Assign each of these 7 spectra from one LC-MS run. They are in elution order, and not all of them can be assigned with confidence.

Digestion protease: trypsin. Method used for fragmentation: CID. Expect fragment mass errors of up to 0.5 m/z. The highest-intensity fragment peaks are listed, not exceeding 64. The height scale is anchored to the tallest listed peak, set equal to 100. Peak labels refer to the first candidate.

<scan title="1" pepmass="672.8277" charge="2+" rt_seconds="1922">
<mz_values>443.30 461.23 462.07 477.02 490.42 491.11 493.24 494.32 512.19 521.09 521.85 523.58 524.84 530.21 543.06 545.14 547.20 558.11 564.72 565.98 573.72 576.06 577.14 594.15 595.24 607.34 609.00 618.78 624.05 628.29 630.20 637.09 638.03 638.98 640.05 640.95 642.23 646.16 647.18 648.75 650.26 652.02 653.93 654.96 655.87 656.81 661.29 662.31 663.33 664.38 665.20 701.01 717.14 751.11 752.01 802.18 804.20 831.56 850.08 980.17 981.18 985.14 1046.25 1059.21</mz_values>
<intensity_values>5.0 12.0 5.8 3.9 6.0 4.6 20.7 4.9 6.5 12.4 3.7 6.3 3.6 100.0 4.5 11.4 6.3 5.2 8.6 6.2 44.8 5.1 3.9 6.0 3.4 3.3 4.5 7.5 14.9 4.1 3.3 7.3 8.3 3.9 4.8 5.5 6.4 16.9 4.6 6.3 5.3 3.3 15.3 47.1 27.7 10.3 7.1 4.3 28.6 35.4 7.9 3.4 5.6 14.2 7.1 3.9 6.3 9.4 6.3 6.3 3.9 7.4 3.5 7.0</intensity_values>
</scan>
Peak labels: 638.03: y5+, 751.11: y6+, 461.23: y4-NH3+, 638.98: y5+ isotope, 752.01: y6+ isotope
Suggested sequence: PGSGPVVLC(+57.02)DESK
Conf.: about even, 40%
Neutral mass: 1343.641 Da

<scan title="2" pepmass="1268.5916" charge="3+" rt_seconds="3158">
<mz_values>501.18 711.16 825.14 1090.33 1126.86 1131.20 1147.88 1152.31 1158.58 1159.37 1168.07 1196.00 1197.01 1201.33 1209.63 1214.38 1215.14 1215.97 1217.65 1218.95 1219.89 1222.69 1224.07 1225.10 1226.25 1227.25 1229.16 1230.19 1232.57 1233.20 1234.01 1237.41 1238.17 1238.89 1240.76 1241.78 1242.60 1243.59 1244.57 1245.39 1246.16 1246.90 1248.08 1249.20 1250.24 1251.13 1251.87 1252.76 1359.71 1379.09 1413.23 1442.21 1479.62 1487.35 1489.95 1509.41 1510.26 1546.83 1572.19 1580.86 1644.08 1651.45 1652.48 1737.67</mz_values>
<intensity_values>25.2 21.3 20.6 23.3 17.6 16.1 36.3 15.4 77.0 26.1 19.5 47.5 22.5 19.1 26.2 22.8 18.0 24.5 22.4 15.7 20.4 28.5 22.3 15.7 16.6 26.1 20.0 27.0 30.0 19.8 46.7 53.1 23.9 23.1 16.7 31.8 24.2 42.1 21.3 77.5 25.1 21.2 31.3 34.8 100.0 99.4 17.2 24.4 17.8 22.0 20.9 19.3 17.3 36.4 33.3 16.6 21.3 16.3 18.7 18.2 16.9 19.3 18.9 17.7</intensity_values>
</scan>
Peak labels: 501.18: y4+, 711.16: y6+, 1487.35: y27++, 1580.86: y29++, 1737.67: y32++, 1158.58: y32+++, 1214.38: b11+, 1147.88: b22++, 1196.00: b23++, 1489.95: b28++, 1546.83: b29++, 1359.71: y25++ or b26-H2O++
Suggested sequence: TDLPSESVQQEEVHGNDGVSANPDETEINPLPEQK selected as M+1
Conf.: highly likely, 90%
Mods: none
Neutral mass: 3802.753 Da (M+1 peak)
Residues whose order the peaks leave open: T1-L3, P4-E6, S7-V8, Q9-E11, E12-N22, D24-I28, P30-L31, P32-K35

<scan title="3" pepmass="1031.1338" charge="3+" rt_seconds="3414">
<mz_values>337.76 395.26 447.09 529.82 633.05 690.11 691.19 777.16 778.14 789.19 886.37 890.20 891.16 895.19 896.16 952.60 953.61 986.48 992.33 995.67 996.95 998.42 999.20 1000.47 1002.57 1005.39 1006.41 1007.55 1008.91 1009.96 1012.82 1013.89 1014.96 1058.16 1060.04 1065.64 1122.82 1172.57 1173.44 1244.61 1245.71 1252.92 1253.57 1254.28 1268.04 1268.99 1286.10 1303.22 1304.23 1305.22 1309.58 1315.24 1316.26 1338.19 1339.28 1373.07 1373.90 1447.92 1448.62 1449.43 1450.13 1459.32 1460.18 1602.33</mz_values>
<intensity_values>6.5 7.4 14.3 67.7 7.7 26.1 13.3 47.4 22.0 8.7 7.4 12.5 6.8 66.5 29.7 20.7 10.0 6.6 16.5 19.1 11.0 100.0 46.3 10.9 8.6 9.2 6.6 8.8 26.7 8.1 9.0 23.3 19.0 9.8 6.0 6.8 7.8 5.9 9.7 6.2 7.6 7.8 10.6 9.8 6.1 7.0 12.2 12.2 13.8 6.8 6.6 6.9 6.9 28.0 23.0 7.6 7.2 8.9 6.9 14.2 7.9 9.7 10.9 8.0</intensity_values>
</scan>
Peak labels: 337.76: y5++, 789.19: y6+, 395.26: y6++, 529.82: y9++, 1172.57: y10+, 895.19: y17++, 952.60: y18++, 1065.64: y20++, 1122.82: y21++, 1173.44: y22++, 1252.92: y23++, 1309.58: y24++, 1338.19: y25++, 1448.62: y27++, 998.42: y28+++, 1459.32: b28++, 1450.13: b28-H2O++
Suggested sequence: VPGYGLC(+57.02)TNIIN(+0.98)GGVEC(+57.02)GGNGPDDRVEDR
Conf.: more likely than not, 70%
Competing matches: VPGYGLC(+57.02)TNIINGGVEC(+57.02)GGN(+0.98)GPDDRVEDR [less likely, 20%]
These differ only in where the modification sits.
Neutral mass: 3090.380 Da

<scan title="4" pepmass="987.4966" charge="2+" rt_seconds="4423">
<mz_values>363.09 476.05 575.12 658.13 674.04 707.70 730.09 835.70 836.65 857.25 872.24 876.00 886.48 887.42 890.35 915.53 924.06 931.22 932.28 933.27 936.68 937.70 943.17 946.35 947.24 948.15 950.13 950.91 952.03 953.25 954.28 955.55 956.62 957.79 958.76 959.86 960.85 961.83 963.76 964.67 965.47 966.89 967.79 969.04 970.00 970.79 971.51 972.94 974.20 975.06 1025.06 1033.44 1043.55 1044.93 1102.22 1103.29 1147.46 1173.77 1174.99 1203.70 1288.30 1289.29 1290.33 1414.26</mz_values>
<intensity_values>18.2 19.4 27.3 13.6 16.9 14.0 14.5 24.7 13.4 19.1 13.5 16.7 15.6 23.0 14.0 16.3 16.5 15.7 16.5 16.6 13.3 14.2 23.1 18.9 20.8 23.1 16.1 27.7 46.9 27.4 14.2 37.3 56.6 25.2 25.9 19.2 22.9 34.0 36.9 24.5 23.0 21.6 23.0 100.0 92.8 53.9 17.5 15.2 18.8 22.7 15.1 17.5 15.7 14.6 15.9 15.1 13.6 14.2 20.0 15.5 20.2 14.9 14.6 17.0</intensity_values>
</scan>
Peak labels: 363.09: y3+, 476.05: y4+, 575.12: y5+, 971.51: y9-H2O+
Suggested sequence: SLFSSYGELDEAVVITDK selected as M+1
Conf.: about even, 40%
Competing matches: C(+57.02)DGVGQLAARWWRATAR [less likely, 10%]
Another sequence also explains some of the peaks.
Neutral mass: 1972.979 Da (M+1 peak)

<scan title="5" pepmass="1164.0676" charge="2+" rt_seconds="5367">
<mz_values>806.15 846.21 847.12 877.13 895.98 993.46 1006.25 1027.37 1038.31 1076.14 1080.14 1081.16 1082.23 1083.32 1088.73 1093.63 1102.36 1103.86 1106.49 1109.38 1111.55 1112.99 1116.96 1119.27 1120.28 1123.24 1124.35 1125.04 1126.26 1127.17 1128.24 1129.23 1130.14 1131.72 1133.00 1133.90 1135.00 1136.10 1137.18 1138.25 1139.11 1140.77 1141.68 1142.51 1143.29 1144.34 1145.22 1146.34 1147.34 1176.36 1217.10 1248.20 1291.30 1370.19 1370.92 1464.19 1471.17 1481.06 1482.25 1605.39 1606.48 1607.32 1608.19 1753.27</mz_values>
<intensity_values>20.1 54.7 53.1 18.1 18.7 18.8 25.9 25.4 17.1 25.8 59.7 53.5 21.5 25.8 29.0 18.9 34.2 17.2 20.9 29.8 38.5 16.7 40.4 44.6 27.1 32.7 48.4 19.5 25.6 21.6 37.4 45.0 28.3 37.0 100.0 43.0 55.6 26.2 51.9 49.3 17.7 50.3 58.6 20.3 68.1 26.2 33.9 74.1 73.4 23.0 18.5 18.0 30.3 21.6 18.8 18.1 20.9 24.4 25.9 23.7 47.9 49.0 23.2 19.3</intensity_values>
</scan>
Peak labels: 846.21: y7+, 993.46: y8+, 1080.14: y9+, 1605.39: y13+, 1133.00: b9+, 1176.36: y10-NH3+, 1133.90: b9+ isotope
Suggested sequence: IC(+57.02)GENFPEWISFPVFEQVK selected as M+1
Conf.: about even, 40%
Neutral mass: 2326.121 Da (M+1 peak)

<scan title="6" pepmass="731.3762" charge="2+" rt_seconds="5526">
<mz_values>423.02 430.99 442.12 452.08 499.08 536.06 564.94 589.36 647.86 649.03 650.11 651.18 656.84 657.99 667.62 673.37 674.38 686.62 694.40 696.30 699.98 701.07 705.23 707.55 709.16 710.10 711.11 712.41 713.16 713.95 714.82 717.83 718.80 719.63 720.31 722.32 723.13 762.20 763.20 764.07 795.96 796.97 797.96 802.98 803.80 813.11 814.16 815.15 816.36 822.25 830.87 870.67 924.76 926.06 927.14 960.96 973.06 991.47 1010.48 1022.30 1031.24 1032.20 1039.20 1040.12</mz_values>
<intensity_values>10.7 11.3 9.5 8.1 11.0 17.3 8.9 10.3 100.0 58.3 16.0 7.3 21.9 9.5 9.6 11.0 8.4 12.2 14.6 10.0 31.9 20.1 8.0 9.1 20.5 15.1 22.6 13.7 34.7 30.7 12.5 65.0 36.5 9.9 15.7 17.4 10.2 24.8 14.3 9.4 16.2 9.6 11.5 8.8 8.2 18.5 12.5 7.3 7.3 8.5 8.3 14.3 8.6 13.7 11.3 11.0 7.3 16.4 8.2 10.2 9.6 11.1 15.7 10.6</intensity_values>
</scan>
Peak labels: 423.02: y4+, 536.06: y5+, 762.20: y7+, 1031.24: y10+, 430.99: b4+, 699.98: b7+, 813.11: b8+, 1039.20: b10+, 1022.30: b10-NH3+, 722.32: p-H2O++, 763.20: y7+ isotope, 814.16: b8+ isotope, 1040.12: b10+ isotope
Suggested sequence: NMANPTALLLSSVM
Conf.: less likely, 35%
Neutral mass: 1460.738 Da

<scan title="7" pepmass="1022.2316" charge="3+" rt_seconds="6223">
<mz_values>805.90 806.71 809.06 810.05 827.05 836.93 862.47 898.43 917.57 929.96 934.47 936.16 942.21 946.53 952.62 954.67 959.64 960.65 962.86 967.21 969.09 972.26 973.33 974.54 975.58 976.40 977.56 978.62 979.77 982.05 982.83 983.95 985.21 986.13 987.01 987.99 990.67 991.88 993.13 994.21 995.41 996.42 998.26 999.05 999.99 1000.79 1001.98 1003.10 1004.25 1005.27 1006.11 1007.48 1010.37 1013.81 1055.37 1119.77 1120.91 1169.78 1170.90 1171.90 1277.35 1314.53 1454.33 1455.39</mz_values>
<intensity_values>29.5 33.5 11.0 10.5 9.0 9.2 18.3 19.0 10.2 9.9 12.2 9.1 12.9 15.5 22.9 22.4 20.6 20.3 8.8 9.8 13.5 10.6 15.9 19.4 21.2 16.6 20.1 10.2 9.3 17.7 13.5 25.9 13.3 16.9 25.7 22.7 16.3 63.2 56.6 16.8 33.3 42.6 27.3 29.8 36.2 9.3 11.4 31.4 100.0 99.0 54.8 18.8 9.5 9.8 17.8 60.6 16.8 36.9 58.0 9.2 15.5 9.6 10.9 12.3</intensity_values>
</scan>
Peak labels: 805.90: y16++, 862.47: y17++, 954.67: y19++, 1004.25: y20++, 1119.77: y23++, 1277.35: y26++, 969.09: b21++
Suggested sequence: IVDLATLTGACVIALGPSIAGVFTPHDTLAK
Conf.: highly likely, 90%
Mods: none
Error: +1.7 ppm
Neutral mass: 3063.673 Da
Residues whose order the peaks leave open: I1-A5, T6-T8, G9-C11, I13-A14, G16-G21, V22-K31